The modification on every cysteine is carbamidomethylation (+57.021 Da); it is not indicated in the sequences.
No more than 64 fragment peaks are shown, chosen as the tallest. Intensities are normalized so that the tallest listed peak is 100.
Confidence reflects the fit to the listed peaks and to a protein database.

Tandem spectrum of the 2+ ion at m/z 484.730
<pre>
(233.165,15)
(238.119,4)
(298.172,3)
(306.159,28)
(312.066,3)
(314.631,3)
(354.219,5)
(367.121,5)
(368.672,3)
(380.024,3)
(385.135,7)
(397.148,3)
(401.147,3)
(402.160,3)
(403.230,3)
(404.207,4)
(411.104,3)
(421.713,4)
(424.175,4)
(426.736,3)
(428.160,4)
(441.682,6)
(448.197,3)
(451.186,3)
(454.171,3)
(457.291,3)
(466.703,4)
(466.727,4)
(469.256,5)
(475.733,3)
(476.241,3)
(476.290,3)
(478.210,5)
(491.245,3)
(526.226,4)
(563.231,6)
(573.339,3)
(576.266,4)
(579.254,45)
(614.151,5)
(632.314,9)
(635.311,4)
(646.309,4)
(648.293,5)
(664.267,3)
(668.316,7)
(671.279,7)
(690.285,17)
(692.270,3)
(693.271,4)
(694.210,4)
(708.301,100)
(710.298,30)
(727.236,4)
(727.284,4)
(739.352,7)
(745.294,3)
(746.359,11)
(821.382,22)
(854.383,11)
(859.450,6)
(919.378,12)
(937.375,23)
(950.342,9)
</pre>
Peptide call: FIETGDMR
Chance of being right: 99%
Modified residues: none | Intensity explained: 44% | Cleavages seen: 5 of 7 | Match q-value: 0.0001 | Species: Caulobacter vibrioides | Measured neutral mass: 967.445 Da | Stretches of unproven order: G5-D6, M7-R8
Peak identities: 708.301 = y6 | 579.254 = y5 | 306.159 = y2 | 821.382 = y7 | 690.285 = y6-H2O | 233.165 = a2 | 478.210 = y4 | 491.245 = b4

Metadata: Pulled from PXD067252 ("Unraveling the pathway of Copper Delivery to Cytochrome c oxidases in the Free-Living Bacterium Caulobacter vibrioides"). This one is from Caulobacter vibrioides NA1000. Proteolysis was carried out with trypsin. Instrument used: timsTOF Pro.